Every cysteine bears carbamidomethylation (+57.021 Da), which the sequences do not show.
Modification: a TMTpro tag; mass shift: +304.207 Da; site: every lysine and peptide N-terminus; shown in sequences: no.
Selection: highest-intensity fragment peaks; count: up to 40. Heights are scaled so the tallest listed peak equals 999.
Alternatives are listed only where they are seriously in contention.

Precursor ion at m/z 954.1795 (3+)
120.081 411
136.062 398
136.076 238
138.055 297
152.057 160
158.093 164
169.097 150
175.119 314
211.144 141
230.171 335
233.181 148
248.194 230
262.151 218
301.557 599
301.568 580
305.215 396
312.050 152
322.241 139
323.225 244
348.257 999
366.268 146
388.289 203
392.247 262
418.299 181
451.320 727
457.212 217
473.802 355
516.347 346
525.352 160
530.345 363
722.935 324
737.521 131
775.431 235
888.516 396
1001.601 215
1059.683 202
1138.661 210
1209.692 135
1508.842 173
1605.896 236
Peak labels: 175.119 y1, 262.151 y2, 775.431 y7, 888.516 y8, 1001.601 y9, 1138.661 y10, 1209.692 y11, 1508.842 y14, 1605.896 y15, 737.521 b1, 158.093 y1-17, 305.215 cleaved tag
Suggested sequence: KAS(ph)S(ph)LPPTTAHILSALLESR
Probability: 0.98
Close rivals: none
Molecular formula: C108[13C]14H210N28[15N]4O41P2 | Calculated monoisotopic mass: 2859.5158 Da | Matched intensity: 24% | Cleavages seen: 10 of 19 | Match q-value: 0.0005 | Protein: Dual 3',5'-cyclic-AMP and -GMP phosphodiesterase 11A (Pde11a, P0C1Q2) | Species: Mus musculus

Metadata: Sample organism: Mus musculus. Brain proteome and phosphoproteome of APP knock-in (NL-G-F) mice were profiled with TMT labelling and compared with wild type controls to understand molecular changes in amyloid pathology. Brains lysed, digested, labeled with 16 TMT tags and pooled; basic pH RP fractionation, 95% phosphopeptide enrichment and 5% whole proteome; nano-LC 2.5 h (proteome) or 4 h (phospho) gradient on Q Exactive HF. Experimental condition: material: brain. Digestion protease: trypsin. Mass spectrometer Q Exactive HF, fragmentation HCD.